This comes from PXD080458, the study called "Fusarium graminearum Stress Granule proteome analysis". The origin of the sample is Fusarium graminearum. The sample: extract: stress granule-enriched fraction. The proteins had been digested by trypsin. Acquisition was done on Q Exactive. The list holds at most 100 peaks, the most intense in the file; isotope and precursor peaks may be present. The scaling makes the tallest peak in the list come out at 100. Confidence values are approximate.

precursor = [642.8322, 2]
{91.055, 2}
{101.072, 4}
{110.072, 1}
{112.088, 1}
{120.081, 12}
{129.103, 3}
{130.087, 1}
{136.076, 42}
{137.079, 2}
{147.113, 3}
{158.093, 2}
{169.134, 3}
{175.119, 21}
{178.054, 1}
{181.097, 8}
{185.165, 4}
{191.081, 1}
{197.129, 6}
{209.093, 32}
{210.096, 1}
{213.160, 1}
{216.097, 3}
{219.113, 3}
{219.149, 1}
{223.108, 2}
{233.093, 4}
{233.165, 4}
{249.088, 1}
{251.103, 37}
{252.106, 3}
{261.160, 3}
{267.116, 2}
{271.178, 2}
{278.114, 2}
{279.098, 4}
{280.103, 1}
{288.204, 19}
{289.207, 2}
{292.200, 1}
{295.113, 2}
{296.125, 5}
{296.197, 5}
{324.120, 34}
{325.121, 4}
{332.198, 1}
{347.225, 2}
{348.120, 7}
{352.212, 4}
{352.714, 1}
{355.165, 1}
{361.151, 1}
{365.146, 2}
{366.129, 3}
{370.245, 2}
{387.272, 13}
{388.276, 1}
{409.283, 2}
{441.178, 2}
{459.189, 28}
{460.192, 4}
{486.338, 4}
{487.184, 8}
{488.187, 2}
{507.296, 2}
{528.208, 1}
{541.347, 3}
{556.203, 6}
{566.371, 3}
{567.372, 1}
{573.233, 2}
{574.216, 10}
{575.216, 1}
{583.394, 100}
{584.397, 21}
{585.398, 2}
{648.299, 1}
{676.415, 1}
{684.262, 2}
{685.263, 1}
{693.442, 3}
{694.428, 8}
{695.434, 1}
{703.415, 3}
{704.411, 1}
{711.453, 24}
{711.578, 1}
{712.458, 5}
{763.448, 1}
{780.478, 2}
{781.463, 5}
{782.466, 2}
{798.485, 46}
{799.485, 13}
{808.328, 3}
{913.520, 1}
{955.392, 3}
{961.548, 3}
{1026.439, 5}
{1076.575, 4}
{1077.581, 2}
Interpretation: [Gln->pyro-Glu]-QPDYSQPVVLR
Conf.: 0.99
PTMs: cyclisation to pyroglutamate on the N-terminus
Chemical formula: C58H89N15O18
Calculated monoisotopic mass: 1283.6510 Da
Precursor error: -0.9 ppm
Intensity explained: 87%
Backbone bonds with an ion: 9 of 10
Observed mass: 1283.650 Da
Order taken from the database: Q1-P2
Fragment annotation:
101.072: imm Q
112.088: imm R-NH3
136.076: imm Y
137.079: imm Y iso1
158.093: y1-NH3
169.134: PV-CO internal
175.119: y1
181.097: a2
185.165: VL-CO internal
191.081: b2-H2O
197.129: PV internal
209.093: b2
210.096: b2 iso1
213.160: VL internal
216.097: SQ internal
223.108: YS-CO internal
233.093: YS-H2O internal
251.103: YS internal
252.106: YS internal iso1
271.178: y2-NH3
279.098: DY internal
280.103: DY internal iso1
288.204: y2
289.207: y2 iso1
292.200: y5(2+)
296.125: a3
296.197: PVV internal
324.120: b3
325.121: b3 iso1
348.120: DYS-H2O internal
366.129: DYS internal
370.245: y3-NH3
387.272: y3
388.276: y3 iso1
409.283: PVVL internal
459.189: a4
460.192: a4 iso1
486.338: y4
487.184: b4
488.187: b4 iso1
556.203: b5-H2O
566.371: y5-NH3
567.372: y5-NH3 iso1
574.216: b5
575.216: b5 iso1
583.394: y5
584.397: y5 iso1
585.398: y5 iso2
684.262: b6-H2O
685.263: b6-H2O iso1
694.428: y6-NH3
695.434: y6-NH3 iso1
711.453: y6
712.458: y6 iso1
780.478: y7-H2O
781.463: y7-NH3
782.466: y7-NH3 iso1
798.485: y7
799.485: y7 iso1
961.548: y8
1076.575: y9
1077.581: y9 iso1